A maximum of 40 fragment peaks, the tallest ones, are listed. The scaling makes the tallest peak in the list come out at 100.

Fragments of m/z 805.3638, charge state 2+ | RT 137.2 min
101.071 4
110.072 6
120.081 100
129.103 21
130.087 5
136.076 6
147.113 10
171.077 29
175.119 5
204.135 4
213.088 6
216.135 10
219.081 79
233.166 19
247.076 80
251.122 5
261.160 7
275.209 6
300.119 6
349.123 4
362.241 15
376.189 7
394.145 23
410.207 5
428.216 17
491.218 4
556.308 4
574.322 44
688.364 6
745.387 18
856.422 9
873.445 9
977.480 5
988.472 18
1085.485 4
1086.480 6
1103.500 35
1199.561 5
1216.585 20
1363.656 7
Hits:
#1 DMFLDDQGNPDSKK: 99%
Modified residues: none
Monoisotopic mass: 1608.7090 Da
Explained intensity: 90%
Bond coverage: 11 of 13
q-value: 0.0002
Observed mass: 1608.713 Da
Peak annotations:
101.071  imm. Q
120.081  imm. F
129.103  y1-H2O
130.087  y1-NH3
147.113  y1
213.088  internal-PD
216.135  internal-SK
219.081  a2
233.166  internal-FL-CO
247.076  b2
261.160  internal-FL
275.209  y2
300.119  internal-PDS
362.241  y3
376.189  internal-FLD
394.145  b3
428.216  internal-PDSK
491.218  internal-FLDD
556.308  y5-H2O
574.322  y5
688.364  y6
745.387  y7
856.422  y8-NH3
873.445  y8
988.472  y9
1085.485  y10-H2O
1086.480  y10-NH3
1103.500  y10
1199.561  y11-NH3
1216.585  y11
1363.656  y12

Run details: Sample details: organism: human gut metagenome; material: feces; clinical group: healthy. Protease for the digest: trypsin. MS/MS on orbitrap, fragmentation by HCD.